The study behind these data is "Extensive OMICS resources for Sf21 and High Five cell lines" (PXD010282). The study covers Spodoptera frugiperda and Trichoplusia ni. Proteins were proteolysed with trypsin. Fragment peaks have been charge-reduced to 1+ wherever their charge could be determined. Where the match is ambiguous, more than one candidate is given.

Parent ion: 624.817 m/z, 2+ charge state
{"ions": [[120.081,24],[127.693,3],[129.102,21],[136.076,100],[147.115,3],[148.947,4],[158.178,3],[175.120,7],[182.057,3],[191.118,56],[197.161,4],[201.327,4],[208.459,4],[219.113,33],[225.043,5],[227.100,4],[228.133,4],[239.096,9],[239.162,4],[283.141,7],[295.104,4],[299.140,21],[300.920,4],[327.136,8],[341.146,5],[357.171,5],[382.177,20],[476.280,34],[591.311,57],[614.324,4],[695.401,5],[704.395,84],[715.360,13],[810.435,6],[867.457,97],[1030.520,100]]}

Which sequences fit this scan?
1. AFYYIDSITR (prob. 85%)
2. AFYYIDSLTR (prob. 10%)
Mass alone cannot separate the I and L versions.

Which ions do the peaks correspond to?
1030.520 y_8; 136.076 imm. Y; 867.457 y_7; 704.395 y_6; 591.311 y_5; 191.118 a_2; 476.280 y_4; 219.113 b_2; 120.081 imm. F; 299.140 internal YY-CO; 382.177 b_3; 327.136 internal YY; 175.120 y_1

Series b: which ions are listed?
b2 and b3.